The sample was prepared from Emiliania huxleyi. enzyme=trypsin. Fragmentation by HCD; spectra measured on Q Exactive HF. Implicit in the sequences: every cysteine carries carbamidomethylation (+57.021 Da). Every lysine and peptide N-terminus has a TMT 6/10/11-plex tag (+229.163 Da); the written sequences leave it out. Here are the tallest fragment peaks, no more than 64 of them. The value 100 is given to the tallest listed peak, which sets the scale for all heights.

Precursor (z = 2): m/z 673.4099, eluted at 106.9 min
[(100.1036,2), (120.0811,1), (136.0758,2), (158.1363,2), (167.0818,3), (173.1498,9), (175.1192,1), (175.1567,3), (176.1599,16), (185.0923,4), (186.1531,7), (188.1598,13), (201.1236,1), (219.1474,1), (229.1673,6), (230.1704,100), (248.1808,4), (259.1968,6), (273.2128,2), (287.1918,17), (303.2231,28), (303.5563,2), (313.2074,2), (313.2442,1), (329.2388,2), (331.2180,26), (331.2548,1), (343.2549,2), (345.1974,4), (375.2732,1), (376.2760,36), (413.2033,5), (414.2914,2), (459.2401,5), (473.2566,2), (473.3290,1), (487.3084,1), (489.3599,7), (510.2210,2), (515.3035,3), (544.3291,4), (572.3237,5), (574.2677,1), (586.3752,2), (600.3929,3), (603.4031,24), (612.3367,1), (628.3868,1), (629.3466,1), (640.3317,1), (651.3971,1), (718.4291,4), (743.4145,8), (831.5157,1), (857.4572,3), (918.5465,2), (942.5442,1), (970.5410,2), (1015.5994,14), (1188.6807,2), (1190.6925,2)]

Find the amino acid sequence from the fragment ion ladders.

The precursor sits at m/z 673.4099 with charge 2+, so the neutral mass is 1344.805 Da.

y ladder (C-terminus first), start = water + proton (19.018):
y1 376.2760: +357.2582 = K(+229.16)
y2 489.3599: +113.0839 = L/I
y3 603.4031: +114.0432 = N
y4 718.4291: +115.0260 = D
y5 831.5157: +113.0866 = L/I
y6 918.5465: +87.0308 = S
y7 1015.5994: +97.0529 = P
How far from the last y ion to MH+? 330.21 = T with the terminal +229.16

b series (read from the N-terminus; start 1.007, a proton):
b1 331.2180: +330.2107 = T with the terminal +229.16
b3 515.3035: +184.0855 = possibly P + S (order not shown)
b4 628.3868: +113.0833 = L/I
b5 743.4145: +115.0277 = D
b6 857.4572: +114.0427 = N
b7 970.5410: +113.0838 = L/I
Last b ion to whole peptide (MH+, less water): 357.26 = K(+229.16)

Match: TPSLDNIK, calculated mass 1344.802 Da. Telling L from I takes more than these masses.

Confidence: 99%
Identified fragments:
- 230.17: cleaved tag
- 303.22: a1
- 331.22: b1
- 376.28: y1
- 413.20: internal PSLD
- 487.31: a3
- 489.36: y2
- 515.30: b3
- 586.38: y3-NH3
- 600.39: a4
- 603.40: y3
- 628.39: b4
- 640.33: internal PSLDNI
- 718.43: y4
- 743.41: b5
- 831.52: y5
- 857.46: b6
- 918.55: y6
- 942.54: a7
- 970.54: b7
- 1015.60: y7